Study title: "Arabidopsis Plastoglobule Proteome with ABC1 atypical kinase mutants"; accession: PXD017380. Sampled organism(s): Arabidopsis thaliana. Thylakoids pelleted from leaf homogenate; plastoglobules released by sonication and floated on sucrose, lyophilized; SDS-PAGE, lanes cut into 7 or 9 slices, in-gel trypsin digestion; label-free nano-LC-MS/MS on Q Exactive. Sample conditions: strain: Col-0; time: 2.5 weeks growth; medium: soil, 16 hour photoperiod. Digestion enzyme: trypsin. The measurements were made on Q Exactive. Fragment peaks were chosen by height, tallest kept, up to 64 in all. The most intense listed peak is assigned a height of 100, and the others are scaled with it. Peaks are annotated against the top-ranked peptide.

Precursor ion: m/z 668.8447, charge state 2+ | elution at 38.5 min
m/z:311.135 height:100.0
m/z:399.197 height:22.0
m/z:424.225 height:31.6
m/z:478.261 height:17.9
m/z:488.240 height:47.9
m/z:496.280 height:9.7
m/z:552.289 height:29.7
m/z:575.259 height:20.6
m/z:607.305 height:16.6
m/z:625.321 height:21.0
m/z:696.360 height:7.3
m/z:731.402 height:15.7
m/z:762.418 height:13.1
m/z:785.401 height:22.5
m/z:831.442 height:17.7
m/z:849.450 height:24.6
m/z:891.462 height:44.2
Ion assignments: 311.135 b_2, 488.240 y_5, 424.225 b_3, 552.289 b_4, 849.450 b_7, 785.401 y_8, 625.321 int PLSPTE, 575.259 y_6, 831.442 b_7-H2O, 762.418 b_6, 496.280 int PLSPT
Best candidate: FYIQPLSPTEAA
Posterior probability: 0.85
Other possibilities: something else, probability 0.15
Modifications: none
Theoretical neutral mass: 1335.6711 Da
Explained intensity: 73%
Cleavages seen: 5 of 11
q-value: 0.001
Observed mass: 1335.675 Da
Specificity: one end was not made by the enzyme